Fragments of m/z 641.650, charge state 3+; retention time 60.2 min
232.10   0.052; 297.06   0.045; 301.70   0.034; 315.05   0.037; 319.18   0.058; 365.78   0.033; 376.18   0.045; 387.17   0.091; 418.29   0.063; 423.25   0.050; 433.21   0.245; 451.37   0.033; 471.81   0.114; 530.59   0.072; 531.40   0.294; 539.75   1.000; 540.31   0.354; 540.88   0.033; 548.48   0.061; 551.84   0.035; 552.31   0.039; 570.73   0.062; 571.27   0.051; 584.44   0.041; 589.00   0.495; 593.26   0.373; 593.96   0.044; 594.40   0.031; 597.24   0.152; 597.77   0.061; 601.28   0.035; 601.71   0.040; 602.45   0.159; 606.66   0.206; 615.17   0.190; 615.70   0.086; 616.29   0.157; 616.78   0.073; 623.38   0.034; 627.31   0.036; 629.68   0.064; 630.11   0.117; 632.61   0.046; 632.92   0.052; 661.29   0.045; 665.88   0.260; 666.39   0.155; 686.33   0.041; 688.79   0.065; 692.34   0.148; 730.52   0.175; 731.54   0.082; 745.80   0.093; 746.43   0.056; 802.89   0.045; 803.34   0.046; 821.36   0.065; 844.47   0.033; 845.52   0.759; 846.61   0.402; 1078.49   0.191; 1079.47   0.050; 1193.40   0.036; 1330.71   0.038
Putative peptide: [+304.2071]-LIAQDPC[+57.0215]EVC[+57.0215]GGSGR (0.99)
Modified residues: a TMTpro tag on the N-terminus, carbamidomethylation on C7 and carbamidomethylation on C10
Monoisotopic mass: 1921.9311 Da
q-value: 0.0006
Protein's organism: Streptomyces formicae
Specificity: one end was not made by the enzyme
Fragment annotation: 232.10 [y2]; 319.18 [y3]; 376.18 [y4]; 418.29 [b1]; 433.21 [y5]; 471.81 [b6^2]; 531.40 [b2]; 539.75 [y10^2]; 551.84 [b7^2]; 584.44 [b3-H2O]; 593.26 [y6]; 597.24 [y11^2]; 602.45 [b3]; 661.29 [y12^2]; 665.88 [b9^2]; 692.34 [y7]; 730.52 [b4]; 731.54 [b4+i]; 745.80 [b10^2]; 802.89 [b12^2]; 821.36 [y8]; 845.52 [b5]; 1078.49 [y10]; 1079.47 [y10+i]; 1193.40 [y11]; 1330.71 [b9]

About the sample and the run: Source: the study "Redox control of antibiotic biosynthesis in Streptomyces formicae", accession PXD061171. The analysed material came from Streptomyces formicae. Experimental condition: material: whole-cell biomass; medium: SFM agar; time: 5 days growth. Protease for the digest: trypsin. Acquisition details: instrument Orbitrap Eclipse, fragmentation CID. Expect fragment mass errors of up to 0.5 m/z.